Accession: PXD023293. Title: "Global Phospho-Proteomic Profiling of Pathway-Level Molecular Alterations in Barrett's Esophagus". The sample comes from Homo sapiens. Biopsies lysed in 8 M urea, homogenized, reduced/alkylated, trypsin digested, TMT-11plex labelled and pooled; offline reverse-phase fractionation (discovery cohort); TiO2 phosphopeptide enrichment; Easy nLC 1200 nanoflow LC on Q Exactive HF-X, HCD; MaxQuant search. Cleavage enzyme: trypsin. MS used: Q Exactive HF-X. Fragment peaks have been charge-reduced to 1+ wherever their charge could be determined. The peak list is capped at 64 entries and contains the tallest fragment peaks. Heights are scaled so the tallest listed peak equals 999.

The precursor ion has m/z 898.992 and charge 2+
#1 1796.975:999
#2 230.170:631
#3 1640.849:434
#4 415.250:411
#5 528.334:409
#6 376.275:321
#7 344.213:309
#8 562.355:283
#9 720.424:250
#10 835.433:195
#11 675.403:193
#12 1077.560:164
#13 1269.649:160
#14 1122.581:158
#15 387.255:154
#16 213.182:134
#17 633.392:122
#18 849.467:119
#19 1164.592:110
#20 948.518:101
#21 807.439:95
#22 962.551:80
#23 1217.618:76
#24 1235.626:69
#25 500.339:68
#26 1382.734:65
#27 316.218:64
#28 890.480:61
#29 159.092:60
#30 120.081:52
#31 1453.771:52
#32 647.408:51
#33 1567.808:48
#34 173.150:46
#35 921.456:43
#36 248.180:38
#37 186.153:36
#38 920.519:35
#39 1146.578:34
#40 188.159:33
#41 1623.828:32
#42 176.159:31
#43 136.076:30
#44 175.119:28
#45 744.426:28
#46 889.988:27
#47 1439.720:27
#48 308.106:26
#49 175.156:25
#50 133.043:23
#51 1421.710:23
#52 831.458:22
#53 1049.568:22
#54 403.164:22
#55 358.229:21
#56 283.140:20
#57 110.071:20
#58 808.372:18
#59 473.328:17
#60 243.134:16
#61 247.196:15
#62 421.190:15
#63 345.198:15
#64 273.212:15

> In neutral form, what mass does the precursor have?
Result 1795.969 Da; calc: (m/z − 1.00728) × 2.

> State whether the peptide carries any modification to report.
Yes. Modification(s): a TMT 6/10/11-plex tag on the N-terminus, carbamidomethylation on C5 and a TMT 6/10/11-plex tag on K11.

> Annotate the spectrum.
1796.975: precursor, 230.170: tag ion, 415.250: b2, 528.334: b3, 376.275: y1, 344.213: b1, 562.355: y2, 720.424: y4, 835.433: b5, 675.403: b4, 1077.560: b7, 1269.649: y8, 1122.581: y7, 387.255: a2, 633.392: y3, 849.467: y5, 1164.592: b8, 948.518: b6, 807.439: a5, 962.551: y6, 1217.618: b9-H2O, 1235.626: b9, 500.339: a3, 1382.734: y9, 316.218: a1, 890.480: precursor-NH3²⁺, 159.092: imm. W, 120.081: imm. F, 1453.771: y10, 647.408: a4, 920.519: a6, 1146.578: b8-H2O, 889.988: precursor-H2O²⁺, 308.106: int(FC[Carbamidomethyl]), 133.043: imm. C(cam), 1421.710: b10, 831.458: y5-H2O, 1049.568: a7, 403.164: int(C[Carbamidomethyl]LE), 243.134: int(LE), 421.190: int(LFC[Carbamidomethyl])

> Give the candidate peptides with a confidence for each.
[TMT6plex]-NALFC[Carbamidomethyl]LESAWK[TMT6plex]
Match confidence: confident
Lower-ranked matches: none found

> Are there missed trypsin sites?
No missed sites.

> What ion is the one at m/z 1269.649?
For m/z 1269.649, the assignment is y8: the last 8 residues (FCLESAWK), charge 1+.

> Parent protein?
Alpha-2-macroglobulin (A2M, P01023), residues 1123 to 1133.